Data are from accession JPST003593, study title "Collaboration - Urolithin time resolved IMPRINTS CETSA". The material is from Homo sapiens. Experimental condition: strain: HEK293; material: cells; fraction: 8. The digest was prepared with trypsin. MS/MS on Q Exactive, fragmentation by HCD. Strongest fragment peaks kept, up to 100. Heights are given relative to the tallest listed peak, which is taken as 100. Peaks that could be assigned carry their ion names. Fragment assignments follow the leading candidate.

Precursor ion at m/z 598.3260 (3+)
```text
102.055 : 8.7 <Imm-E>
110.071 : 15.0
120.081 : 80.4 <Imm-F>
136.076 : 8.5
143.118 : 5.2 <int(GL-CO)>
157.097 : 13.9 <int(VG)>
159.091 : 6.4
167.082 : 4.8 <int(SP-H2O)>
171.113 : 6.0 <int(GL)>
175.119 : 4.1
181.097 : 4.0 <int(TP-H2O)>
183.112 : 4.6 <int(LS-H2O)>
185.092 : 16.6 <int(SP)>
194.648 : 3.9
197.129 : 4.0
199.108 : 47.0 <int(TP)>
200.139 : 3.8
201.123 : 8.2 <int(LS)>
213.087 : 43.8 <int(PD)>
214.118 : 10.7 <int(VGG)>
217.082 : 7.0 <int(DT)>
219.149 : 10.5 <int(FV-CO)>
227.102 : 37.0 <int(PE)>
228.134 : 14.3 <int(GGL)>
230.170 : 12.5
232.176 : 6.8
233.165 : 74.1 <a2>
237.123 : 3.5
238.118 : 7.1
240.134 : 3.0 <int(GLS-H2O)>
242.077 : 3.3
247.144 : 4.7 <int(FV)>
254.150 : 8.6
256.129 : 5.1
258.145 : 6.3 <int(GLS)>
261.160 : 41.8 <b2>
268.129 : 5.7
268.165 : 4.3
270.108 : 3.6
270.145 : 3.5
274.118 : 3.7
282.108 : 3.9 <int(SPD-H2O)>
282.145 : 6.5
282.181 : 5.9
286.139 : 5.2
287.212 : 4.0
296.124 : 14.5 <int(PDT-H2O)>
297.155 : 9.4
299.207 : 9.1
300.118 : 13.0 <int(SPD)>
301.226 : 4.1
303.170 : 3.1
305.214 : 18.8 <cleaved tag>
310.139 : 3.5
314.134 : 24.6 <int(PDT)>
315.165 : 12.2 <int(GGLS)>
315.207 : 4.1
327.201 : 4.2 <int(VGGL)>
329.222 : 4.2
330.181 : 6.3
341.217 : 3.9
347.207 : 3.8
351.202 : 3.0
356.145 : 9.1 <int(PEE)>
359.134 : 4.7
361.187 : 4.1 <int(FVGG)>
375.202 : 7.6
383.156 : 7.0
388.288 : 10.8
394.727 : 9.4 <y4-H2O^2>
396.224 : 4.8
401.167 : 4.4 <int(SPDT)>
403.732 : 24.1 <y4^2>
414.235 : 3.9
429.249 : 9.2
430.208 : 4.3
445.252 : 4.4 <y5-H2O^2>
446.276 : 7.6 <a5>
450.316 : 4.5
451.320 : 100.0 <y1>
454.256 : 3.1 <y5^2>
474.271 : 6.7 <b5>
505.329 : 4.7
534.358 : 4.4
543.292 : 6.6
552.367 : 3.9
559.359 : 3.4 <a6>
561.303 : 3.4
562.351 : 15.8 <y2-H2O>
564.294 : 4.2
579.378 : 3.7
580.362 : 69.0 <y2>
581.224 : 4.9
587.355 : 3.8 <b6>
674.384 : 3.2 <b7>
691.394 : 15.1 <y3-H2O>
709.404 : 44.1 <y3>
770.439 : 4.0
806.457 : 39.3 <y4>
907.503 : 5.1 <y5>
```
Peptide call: IFVGGLSPDTPEEK[TMTpro], 0.99
Modified residues: a TMTpro tag on K14
Elemental formula: C75[13C]7H130N16[15N]2O26
Precursor error: -1.0 ppm
Backbone bonds with an ion: 9 of 13
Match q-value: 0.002
Protein match: Heterogeneous nuclear ribonucleoprotein D0 (HNRNPD, Q14103)
Measured neutral mass: 1791.956 Da
Order not fixed by the main ion series: I1-F2, V3-G5, P8-D9